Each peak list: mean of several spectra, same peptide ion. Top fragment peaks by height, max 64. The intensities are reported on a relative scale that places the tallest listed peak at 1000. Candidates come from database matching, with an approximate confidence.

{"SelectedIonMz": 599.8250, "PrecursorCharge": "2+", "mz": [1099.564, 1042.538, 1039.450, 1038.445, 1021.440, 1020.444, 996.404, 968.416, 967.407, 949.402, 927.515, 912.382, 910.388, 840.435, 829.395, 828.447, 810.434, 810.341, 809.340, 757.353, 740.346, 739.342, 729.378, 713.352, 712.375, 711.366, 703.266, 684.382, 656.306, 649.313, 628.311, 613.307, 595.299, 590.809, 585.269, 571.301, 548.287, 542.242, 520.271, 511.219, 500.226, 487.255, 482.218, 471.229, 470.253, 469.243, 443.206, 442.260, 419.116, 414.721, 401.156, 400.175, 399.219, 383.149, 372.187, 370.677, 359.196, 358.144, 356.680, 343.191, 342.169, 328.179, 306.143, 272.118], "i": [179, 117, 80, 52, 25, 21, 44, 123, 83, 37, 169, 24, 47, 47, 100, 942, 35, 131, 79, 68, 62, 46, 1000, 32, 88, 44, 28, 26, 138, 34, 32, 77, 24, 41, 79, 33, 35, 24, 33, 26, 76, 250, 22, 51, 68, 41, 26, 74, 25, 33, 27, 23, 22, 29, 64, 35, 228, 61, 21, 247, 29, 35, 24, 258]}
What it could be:
#1 VGDVVELQPSR (very strong, 99%)
Mods: none
Elemental formula: C51H87N15O18
Share of listed intensity explained: 62%
Bonds covered: 7 of 10
Protein: Small ribosomal subunit protein uS17c (RPS17, Q9TJN6)
Species: Zea mays
Residues whose order the peaks leave open: E6-L7, P9-R11
Ion assignments: b3 at 272.12; int(VVE) at 328.18; y3-NH3 at 342.17; y6-NH3^2+ at 356.68; y3 at 359.20; y7^2+ at 414.72; a5 at 442.26; int(DVVE) at 443.21; y4-H2O at 469.24; b5 at 470.25; y4 at 487.26; precursor-H2O^2+ at 590.81; a7 at 684.38; y6-H2O at 711.37; b7 at 712.38; y6 at 729.38; y7-H2O at 810.43; y7 at 828.45; b8 at 840.44; y8 at 927.52; y9 at 1042.54; y10 at 1099.56

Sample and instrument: The sample analysed here came from Zea mays. Ions fragmented via CID.